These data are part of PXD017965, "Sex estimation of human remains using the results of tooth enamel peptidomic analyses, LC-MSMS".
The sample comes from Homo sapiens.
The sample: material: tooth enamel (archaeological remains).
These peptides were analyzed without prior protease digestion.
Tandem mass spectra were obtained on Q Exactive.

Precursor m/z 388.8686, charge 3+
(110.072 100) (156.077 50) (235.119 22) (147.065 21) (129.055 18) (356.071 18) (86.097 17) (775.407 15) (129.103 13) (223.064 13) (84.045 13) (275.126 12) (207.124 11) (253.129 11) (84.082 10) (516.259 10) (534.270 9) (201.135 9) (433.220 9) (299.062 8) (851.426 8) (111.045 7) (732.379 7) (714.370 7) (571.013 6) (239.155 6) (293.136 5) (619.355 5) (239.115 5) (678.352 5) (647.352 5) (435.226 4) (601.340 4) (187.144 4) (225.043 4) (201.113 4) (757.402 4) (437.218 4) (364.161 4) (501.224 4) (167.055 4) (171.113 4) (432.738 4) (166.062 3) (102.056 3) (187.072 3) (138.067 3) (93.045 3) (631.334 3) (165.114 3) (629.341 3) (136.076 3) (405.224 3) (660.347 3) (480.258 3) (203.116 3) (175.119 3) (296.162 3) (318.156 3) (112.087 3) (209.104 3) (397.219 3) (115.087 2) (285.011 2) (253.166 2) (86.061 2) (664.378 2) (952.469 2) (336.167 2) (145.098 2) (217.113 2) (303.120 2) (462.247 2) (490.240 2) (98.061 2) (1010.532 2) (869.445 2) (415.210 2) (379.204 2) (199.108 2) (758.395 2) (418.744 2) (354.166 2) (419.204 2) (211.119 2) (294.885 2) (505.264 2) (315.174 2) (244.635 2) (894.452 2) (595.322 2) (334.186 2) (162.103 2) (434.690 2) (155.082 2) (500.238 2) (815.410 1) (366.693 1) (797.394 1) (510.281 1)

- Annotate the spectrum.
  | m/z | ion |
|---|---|
| 110.07 | imm(H) |
| 156.08 | y1 |
| 235.12 | internal-PH |
| 86.10 | imm(L/I) |
| 775.41 | b7 |
| 84.05 | imm(Q-NH3) |
| 275.13 | y2-H2O |
| 207.12 | internal-PH-CO |
| 516.26 | b5-H2O |
| 534.27 | b5 |
| 433.22 | b4 |
| 851.43 | y7-H2O |
| 732.38 | y6 |
| 714.37 | y6-H2O |
| 293.14 | y2 |
| 619.36 | a6 |
| 239.12 | internal-TH |
| 647.35 | b6 |
| 435.23 | y7++ |
| 757.40 | b7-H2O |
| 437.22 | internal-PTHT |
| 501.22 | y4-NH3 |
| 171.11 | internal-PT-CO |
| 138.07 | y1-H2O |
| 631.33 | y5 |
| 629.34 | b6-H2O |
| 405.22 | a4 |
| 480.26 | internal-HTLQ |
| 296.16 | b3 |
| 318.16 | internal-PTH-H2O |
| 952.47 | y8-H2O |
| 336.17 | internal-PTH |
| 217.11 | b4++ |
| 869.45 | y7 |
| 415.21 | b4-H2O |
| 379.20 | b7-H2O++ |
| 199.11 | internal-PT |
| 211.12 | internal-TH-CO |
| 505.26 | b9++ |
| 315.17 | b6-H2O++ |
| 500.24 | y4-H2O |
| 366.69 | y6++ |

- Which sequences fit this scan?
  PPTHTLQPHH, 0.99

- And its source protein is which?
  Amelogenin, X isoform (AMELX, Q99217), residues 74 to 83.

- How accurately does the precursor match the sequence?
  Theoretical m/z = 388.8685, thus error = +0.3 ppm.

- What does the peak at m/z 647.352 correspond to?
  m/z 647.352 is due to b6, that is, the first 6 residues (PPTHTL), charge 1+.